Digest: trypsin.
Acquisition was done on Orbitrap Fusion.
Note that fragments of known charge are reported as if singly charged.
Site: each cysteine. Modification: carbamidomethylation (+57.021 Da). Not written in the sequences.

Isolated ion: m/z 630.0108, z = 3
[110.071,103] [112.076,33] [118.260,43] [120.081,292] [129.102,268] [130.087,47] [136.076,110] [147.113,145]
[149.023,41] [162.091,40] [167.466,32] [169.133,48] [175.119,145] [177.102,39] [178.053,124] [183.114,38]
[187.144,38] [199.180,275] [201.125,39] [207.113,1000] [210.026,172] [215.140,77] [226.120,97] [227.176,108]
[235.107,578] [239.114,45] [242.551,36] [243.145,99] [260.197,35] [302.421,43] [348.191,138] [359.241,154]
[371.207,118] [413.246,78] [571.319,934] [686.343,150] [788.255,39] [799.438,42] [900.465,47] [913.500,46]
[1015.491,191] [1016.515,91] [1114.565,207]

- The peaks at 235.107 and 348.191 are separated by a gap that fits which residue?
  They sit 113.084 apart, and that matches leucine or isoleucine (L/I) (residue mass 113.084).

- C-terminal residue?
  The residue is arginine (R).

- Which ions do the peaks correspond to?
  m/z 175.119: y1 +R
m/z 359.241: y3 +LA
m/z 571.319: y5 +PD
m/z 686.343: y6 +D
m/z 799.438: y7 +I
m/z 900.465: y8 +T
m/z 1015.491: y9 +D
m/z 1114.565: y10 +V
m/z 235.107: b2 +SF
m/z 348.191: b3 +L
m/z 207.113: a2
m/z 187.144: internal TI-28
m/z 199.180: internal LI-28
m/z 215.140: internal TI
m/z 227.176: internal LI
m/z 243.145: internal NK
m/z 120.081: imm(F)

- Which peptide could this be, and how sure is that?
  1) SFLIANKVDTIDPDLAR - 0.99

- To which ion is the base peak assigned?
  The peak at m/z 207.113 is the ion a2, which here means the first 2 residues (SF), charge 1+, minus CO.

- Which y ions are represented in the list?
  y1, y3, y5, y6, y7, y8, y9 and y10.